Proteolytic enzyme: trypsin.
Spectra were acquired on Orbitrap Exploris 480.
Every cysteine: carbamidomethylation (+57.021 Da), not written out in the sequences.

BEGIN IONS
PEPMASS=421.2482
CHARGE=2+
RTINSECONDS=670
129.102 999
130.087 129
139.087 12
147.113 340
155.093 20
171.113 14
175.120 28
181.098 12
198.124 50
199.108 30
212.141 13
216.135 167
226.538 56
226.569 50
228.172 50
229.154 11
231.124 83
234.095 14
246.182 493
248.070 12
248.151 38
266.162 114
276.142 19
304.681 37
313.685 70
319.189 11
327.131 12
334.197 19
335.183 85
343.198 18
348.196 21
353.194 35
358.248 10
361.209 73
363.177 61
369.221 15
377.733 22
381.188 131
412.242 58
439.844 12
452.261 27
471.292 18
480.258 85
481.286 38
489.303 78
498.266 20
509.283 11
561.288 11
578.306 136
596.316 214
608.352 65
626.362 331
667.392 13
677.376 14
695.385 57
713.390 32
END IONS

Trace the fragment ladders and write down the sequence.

The 2+ precursor at m/z 421.2482 corresponds to a neutral mass of 840.482 Da.

y series read C-terminus first; origin at water plus a proton (19.018):
y1 147.113: +128.095 = K
y2 246.182: +99.069 = V
y3 361.209: +115.027 = D
y4 489.303: +128.094 = K
y5 626.362: +137.059 = H
From: last y ion; to: whole peptide (MH+); difference: 215.13 = possibly K + S (order not shown)

Take a proton (1.007) as the start and read the b series from the N-terminus:
b2 216.135: +215.128 = possibly K + S (order not shown)
b3 353.194: +137.059 = H
b4 481.286: +128.092 = K
b5 596.316: +115.030 = D
b6 695.385: +99.069 = V
Subtract the last b ion from the whole peptide (MH+, less water): 128.09 = K

Together the steps give <gap 215.128>HKDVK, with each open stretch written as its mass.

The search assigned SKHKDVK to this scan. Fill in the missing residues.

- SK: calculated 215.127, observed 215.128
The peptide's calculated mass is 840.482 Da.

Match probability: 99%
Fragment ions: y1-H2O = 129.102 | y1-NH3 = 130.087 | y1 = 147.113 | b2-H2O = 198.124 | b2-NH3 = 199.108 | b2 = 216.135 | y2-H2O = 228.172 | y2-NH3 = 229.154 | y2 = 246.182 | int. KH = 266.162 | y5-H2O²⁺ = 304.681 | y5²⁺ = 313.685 | b3-H2O = 335.183 | y3-H2O = 343.198 | b6²⁺ = 348.196 | b3 = 353.194 | y3 = 361.209 | y6-NH3²⁺ = 369.221 | y6²⁺ = 377.733 | int. HKD = 381.188 | prec-H2O²⁺ = 412.242 | y4-H2O = 471.292 | int. HKDV = 480.258 | b4 = 481.286 | y4 = 489.303 | int. KHKD = 509.283 | b5-H2O = 578.306 | b5 = 596.316 | y5-H2O = 608.352 | y5 = 626.362 | a6 = 667.392 | b6-H2O = 677.376 | b6 = 695.385